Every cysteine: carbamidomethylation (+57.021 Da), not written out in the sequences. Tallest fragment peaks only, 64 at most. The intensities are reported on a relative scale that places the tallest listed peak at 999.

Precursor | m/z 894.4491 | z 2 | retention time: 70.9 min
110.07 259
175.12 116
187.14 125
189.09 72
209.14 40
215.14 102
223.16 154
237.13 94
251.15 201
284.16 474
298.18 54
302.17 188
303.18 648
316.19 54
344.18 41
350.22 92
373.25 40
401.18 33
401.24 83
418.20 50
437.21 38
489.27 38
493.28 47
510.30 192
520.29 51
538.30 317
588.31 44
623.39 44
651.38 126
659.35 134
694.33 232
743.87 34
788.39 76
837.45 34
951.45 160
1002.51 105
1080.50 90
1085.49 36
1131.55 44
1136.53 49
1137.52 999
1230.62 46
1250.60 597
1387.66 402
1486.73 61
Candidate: STLVHLGEYQ(deam)AAVDGAR
Conf.: 99%
Mods: deamidation on Q10
Chemical formula: C77H122N22O27
Theoretical neutral mass: 1786.8850 Da
Precursor error: -0.7 ppm
Organism: Homo sapiens
Neutral mass: 1786.884 Da
Residues the ladder does not order: S1-T2, A12-V13, G15-A16
Interpreted peaks:
- y1, 175.12
- y3, 303.18
- y4, 418.20
- y6, 588.31
- y7, 659.35
- y8, 788.39
- y9, 951.45
- y10, 1080.50
- y11, 1137.52
- y12, 1250.60
- y13, 1387.66
- y13 2+, 694.33
- y14, 1486.73
- y14 2+, 743.87
- b2, 189.09
- b3, 302.17
- b4, 401.24
- b5, 538.30
- b6, 651.38
- b8, 837.45
- y4-NH3, 401.18
- b3-H2O, 284.16
- b5-H2O, 520.29
- a4, 373.25
- a5, 510.30
- a6, 623.39
- internal-TL-CO, 187.14
- internal-VH-CO, 209.14
- internal-TL, 215.14
- internal-HL-CO, 223.16
- internal-VH, 237.13
- internal-HL, 251.15
- internal-LVH, 350.22
- internal-HLGE, 437.21
- immonium H, 110.07

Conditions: The origin of the sample is Homo sapiens. Experimental condition: clinical group: histologically normal; time: fetal; material: placenta; extract: basic reversed-phase peptide fractionation; method: basic reversed-phase fractionation, LTQ Orbitrap Elite; fraction: 10. The spectra were recorded with HCD fragmentation.